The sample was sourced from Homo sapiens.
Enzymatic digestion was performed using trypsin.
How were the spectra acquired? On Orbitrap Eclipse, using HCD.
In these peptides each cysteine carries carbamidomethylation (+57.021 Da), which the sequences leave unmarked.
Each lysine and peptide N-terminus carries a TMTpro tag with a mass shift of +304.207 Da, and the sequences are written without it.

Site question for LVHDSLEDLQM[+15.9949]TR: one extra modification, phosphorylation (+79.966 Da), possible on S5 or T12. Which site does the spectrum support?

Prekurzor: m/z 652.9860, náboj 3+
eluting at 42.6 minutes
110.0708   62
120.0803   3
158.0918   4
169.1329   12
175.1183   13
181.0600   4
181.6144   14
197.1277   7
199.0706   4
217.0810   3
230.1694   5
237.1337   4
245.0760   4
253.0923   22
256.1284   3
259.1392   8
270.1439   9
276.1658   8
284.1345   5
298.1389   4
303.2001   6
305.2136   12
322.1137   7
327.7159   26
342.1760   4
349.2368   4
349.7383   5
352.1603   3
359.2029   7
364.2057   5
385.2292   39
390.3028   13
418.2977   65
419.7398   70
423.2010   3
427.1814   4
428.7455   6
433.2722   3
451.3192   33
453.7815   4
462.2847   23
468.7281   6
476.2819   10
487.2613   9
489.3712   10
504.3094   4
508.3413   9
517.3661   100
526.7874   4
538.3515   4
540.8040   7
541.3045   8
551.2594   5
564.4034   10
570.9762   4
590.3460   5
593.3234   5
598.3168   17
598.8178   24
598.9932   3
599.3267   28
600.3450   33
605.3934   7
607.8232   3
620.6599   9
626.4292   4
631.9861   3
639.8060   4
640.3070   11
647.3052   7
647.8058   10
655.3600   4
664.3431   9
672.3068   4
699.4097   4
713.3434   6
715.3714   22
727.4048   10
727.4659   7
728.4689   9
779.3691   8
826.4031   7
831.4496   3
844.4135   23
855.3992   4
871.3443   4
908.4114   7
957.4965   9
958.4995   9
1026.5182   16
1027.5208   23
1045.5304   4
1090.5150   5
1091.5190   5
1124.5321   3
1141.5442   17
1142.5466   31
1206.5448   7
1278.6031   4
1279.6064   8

Site = S5; peptide = LVHDS[+79.9663]LEDLQM[+15.9949]TR. y2 at 276.1658, y5 at 664.3431 and y6 at 779.3691: consistent with S5, not with T12.

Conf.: 0.99
Explained peaks: 517.3661 b2 | 419.7398 b5-H3PO4++ | 418.2977 b1 | 110.0708 imm H | 385.2292 b4++ | 600.3450 y5-CH4SO | 327.7159 b3++ | 598.8178 b8-H3PO4++ 13C | 844.4135 y7-CH4SO | 253.0923 int HD | 715.3714 y6-CH4SO | 598.3168 b8-H3PO4++ | 175.1183 y1 | 390.3028 a1 | 305.2136 intact tag | 647.8058 b8++ 13C | 489.3712 a2 | 476.2819 b6-H3PO4++ | 958.4995 y8-CH4SO 13C | 664.3431 y5 | 487.2613 y4-CH4SO | 957.4965 y8-CH4SO | 259.1392 y2-NH3 | 779.3691 y6 | 276.1658 y2 | 541.3045 b7-H3PO4++ 13C | 647.3052 b8++ | 908.4114 y7 | 359.2029 y3-CH4SO | 540.8040 b7-H3PO4++ | 468.7281 b5++ | 551.2594 y4 | 1091.5190 y9-H3PO4 13C | 1090.5150 y9-H3PO4 | 245.0760 int ED | 626.4292 a3 | 237.1337 int VH | 158.0918 y1-NH3 | 217.0810 int ED-CO | 352.1603 int VHD | 423.2010 y3